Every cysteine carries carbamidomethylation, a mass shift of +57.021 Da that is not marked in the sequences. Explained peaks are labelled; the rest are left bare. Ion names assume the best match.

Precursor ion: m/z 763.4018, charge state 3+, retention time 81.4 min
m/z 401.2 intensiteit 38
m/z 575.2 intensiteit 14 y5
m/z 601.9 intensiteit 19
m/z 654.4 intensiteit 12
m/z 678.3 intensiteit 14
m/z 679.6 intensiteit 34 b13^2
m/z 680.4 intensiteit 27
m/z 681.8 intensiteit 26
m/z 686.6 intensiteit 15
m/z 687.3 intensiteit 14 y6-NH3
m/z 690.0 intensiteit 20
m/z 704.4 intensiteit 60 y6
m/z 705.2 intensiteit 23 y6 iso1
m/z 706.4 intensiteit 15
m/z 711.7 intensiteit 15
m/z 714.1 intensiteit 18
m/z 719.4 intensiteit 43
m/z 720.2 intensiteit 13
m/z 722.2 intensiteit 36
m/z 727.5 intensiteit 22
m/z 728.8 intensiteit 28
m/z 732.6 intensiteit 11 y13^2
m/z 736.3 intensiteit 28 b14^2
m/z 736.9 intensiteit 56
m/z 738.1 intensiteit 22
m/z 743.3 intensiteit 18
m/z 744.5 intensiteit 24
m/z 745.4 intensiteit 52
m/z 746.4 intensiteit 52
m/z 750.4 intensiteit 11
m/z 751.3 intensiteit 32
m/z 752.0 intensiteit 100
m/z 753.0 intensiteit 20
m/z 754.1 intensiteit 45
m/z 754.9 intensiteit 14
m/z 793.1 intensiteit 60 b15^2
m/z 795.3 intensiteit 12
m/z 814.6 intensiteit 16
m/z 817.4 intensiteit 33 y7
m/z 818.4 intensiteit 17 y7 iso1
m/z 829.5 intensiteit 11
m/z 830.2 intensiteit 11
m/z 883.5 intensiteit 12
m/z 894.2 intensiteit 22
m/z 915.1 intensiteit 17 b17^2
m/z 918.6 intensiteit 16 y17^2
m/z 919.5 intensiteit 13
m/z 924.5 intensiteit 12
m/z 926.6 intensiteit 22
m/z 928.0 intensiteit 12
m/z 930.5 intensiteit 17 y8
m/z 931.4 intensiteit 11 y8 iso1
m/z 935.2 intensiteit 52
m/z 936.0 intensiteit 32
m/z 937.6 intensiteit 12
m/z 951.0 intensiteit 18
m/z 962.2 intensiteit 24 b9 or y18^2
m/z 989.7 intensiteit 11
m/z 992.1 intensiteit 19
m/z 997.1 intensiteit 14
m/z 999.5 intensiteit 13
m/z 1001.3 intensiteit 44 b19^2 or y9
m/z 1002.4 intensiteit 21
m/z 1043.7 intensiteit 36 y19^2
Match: MAYSPTSSHVIIAILEDATIR 0.99
Mods: none; Explained intensity: 29%; Backbone bonds with an ion: 8 of 20; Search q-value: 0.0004; Stretches of unproven order: M1-A2, Y3-S4, P5-S8, H9-A13, A18-R21

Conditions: The protein sample was treated with trypsin for digestion. Fragmented using CID. Fragment tolerance: 0.5 m/z.